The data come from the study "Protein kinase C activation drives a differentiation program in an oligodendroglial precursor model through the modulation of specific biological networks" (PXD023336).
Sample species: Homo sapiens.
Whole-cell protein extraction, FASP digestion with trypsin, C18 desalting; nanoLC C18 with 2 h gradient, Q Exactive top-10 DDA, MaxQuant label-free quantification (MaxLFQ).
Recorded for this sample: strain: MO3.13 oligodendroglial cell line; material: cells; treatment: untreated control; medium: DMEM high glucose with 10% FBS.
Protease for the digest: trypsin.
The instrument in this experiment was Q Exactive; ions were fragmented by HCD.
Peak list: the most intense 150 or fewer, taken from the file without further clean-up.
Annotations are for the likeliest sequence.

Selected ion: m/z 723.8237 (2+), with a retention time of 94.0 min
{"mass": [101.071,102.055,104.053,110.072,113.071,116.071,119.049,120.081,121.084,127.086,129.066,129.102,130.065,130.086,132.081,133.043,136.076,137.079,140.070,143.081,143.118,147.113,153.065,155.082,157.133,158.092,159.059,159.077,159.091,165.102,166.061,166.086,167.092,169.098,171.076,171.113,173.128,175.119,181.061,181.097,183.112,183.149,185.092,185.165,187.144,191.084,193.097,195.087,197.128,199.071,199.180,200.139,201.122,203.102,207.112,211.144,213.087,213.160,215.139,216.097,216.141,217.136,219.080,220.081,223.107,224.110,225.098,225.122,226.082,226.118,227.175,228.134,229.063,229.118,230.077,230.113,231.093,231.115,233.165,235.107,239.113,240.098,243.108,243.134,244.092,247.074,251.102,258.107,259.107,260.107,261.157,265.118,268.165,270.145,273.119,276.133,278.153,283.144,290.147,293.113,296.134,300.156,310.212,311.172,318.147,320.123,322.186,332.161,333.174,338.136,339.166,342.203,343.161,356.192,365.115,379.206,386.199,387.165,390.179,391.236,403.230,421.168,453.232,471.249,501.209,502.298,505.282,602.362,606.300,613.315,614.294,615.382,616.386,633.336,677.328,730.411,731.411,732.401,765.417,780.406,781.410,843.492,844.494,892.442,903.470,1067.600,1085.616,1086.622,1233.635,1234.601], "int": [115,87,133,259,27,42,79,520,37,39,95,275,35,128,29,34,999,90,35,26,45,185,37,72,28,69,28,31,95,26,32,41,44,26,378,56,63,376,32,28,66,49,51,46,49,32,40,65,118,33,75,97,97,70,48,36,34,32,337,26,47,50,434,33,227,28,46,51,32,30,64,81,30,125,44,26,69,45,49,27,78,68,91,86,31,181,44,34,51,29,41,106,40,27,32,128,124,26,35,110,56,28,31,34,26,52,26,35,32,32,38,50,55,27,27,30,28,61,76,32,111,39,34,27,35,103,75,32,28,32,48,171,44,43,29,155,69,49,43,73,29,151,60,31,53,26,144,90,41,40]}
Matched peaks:
147.113 → y1 +K
278.153 → y2 +M
391.236 → y3 +I
505.282 → y4 +N
633.336 → y5 +Q
780.406 → y6 +F
247.074 → b2 +DM
129.102 → y1-H2O
130.086 → y1-NH3
229.063 → b2-H2O
219.080 → a2
356.192 → QNI internal
390.179 → FQN internal
421.168 → YEQ internal
101.071 → immonium Q
102.055 → immonium E
104.053 → immonium M
120.081 → immonium F
136.076 → immonium Y
121.084 → immonium F iso1
137.079 → immonium Y iso1
220.081 → a2 iso1
781.410 → y6 iso1
Ranked matches:
1) DMYEQFQNIMK [99%]
Modifications: none
Chemical formula: C63H95N15O20S2
Error: +0.6 ppm
Intensity explained: 32%
From protein: Signal recognition particle subunit SRP54 (SRP54, P61011)
Protein's organism: Homo sapiens
Residues the ladder does not order: D1-M2, Y3-Q5